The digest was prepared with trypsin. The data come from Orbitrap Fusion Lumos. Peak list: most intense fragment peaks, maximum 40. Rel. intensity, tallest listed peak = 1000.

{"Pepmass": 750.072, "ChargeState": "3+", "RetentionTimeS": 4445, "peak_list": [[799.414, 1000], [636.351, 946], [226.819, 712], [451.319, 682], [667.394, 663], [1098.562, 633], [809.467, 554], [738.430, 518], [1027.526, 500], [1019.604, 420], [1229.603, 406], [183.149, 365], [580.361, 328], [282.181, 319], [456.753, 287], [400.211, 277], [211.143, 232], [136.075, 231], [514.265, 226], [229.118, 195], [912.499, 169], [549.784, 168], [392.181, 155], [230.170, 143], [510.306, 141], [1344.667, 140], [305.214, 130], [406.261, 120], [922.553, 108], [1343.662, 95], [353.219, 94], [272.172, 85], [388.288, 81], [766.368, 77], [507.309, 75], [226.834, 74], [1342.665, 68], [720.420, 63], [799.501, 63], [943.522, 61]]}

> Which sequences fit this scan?
- [+304.2071]-TTEYIDAMPIAASEK[+304.2071] - 99%

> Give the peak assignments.
m/z 451.319: y1
m/z 580.361: y2
m/z 667.394: y3
m/z 738.430: y4
m/z 809.467: y5
m/z 922.553: y6
m/z 1019.604: y7
m/z 510.306: y7^2
m/z 406.261: b1
m/z 507.309: b2
m/z 636.351: b3
m/z 799.414: b4
m/z 912.499: b5
m/z 1027.526: b6
m/z 1098.562: b7
m/z 1229.603: b8
m/z 720.420: y4-18
m/z 183.149: int PI-28
m/z 211.143: int PI
m/z 229.118: int ID
m/z 282.181: int PIA
m/z 353.219: int PIAA
m/z 392.181: int YID
m/z 136.075: immonium Y
m/z 305.214: intact tag